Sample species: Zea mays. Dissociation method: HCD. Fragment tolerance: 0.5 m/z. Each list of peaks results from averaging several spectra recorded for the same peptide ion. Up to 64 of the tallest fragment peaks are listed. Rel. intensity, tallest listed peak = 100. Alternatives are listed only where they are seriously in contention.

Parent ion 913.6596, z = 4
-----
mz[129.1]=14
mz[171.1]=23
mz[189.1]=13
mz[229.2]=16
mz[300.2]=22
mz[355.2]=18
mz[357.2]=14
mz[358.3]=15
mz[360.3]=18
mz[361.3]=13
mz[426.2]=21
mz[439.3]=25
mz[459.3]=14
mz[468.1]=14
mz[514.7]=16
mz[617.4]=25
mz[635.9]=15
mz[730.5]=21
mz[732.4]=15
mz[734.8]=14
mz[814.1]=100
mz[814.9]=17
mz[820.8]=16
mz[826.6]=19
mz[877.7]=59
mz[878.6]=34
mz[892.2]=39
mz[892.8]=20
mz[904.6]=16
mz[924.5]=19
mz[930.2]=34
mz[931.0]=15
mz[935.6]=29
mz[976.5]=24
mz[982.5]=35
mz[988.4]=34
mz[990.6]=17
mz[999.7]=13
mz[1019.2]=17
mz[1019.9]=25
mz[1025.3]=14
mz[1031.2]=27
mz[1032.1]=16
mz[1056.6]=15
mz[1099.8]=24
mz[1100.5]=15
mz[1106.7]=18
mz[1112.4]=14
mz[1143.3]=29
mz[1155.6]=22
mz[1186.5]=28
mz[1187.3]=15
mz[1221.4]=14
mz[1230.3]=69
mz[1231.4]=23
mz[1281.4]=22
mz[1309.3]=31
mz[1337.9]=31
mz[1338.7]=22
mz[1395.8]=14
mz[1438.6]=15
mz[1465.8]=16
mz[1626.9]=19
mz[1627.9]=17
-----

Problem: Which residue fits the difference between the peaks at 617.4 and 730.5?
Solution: A gap of 113.1 fits leucine or isoleucine (L/I), residue mass 113.1.

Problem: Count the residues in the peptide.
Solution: The peptide has 35 residues.

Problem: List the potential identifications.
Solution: STEGSVESSNGGTSSSSIQDKPSGDDYDFLQEGRK
Confidence: near certain, 99%

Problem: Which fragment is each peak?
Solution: 129.1 -> y1-H2O; 171.1 -> b2-H2O; 189.1 -> b2; 300.2 -> b3-H2O; 357.2 -> b4-H2O; 360.3 -> y3; 439.3 -> y7++; 617.4 -> y5; 635.9 -> y10++; 730.5 -> y6; 814.1 -> y14++; 820.8 -> y22+++; 877.7 -> y7; 878.6 -> y7 isotope; 892.2 -> b19++ or y25+++; 930.2 -> y26+++; 935.6 -> y16++; 988.4 -> y28+++; 990.6 -> y17-H2O++; 999.7 -> y17++; 1099.8 -> y19++; 1112.4 -> y32+++; 1143.3 -> y20++; 1155.6 -> y9; 1186.5 -> y21++; 1230.3 -> y22++; 1309.3 -> y24++; 1337.9 -> y25++; 1438.6 -> y27++; 1626.9 -> y14; 1627.9 -> y14 isotope

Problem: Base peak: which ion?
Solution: You are looking at y14++ at m/z 814.1, which corresponds to the last 14 residues (PSGDDYDFLQEGRK), charge 2+.

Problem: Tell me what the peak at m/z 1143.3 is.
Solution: The ion y20++ gives the peak at m/z 1143.3; it corresponds to the last 20 residues (SSIQDKPSGDDYDFLQEGRK), charge 2+.